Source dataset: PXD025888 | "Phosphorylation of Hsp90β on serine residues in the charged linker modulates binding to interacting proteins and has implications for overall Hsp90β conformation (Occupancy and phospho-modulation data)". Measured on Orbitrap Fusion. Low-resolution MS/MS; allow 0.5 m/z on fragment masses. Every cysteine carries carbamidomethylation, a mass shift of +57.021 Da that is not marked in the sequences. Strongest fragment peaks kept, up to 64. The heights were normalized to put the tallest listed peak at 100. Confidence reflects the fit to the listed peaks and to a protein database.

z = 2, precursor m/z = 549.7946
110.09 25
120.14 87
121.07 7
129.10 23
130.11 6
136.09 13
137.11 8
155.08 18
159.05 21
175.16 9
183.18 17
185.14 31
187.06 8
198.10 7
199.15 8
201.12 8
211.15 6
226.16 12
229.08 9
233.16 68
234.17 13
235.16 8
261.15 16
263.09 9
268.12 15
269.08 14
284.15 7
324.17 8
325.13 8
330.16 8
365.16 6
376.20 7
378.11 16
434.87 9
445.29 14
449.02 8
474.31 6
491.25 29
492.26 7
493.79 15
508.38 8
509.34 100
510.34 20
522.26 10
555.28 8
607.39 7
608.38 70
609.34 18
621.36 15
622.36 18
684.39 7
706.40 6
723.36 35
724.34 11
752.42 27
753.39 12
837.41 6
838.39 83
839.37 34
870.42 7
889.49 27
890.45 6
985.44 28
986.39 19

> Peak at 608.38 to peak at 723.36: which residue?
A residue mass of 115.03, that of aspartate (D), matches the observed gap of 114.98.

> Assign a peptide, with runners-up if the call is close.
LFDDVPQVR[+10.0083]
Match probability: 99%
Alternatives: n/a

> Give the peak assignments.
y1 = 185.14, y2 = 284.15, y4 = 509.34, y5 = 608.38, y6 = 723.36, y7 = 838.39, y8 = 985.44, b2 = 261.15, b3 = 376.20, b4 = 491.25, y6-NH3 = 706.40, a2 = 233.16, immonium F = 120.14, y4 isotope = 510.34, y5 isotope = 609.34, y6 isotope = 724.34, y7 isotope = 839.37, y8 isotope = 986.39

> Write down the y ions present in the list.
y1, y2, y4, y5, y6, y7 and y8.

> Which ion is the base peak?
The ion observed at m/z 509.34 is y4. It represents the last 4 residues (PQVR), charge 1+.

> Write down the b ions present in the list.
b2, b3 and b4.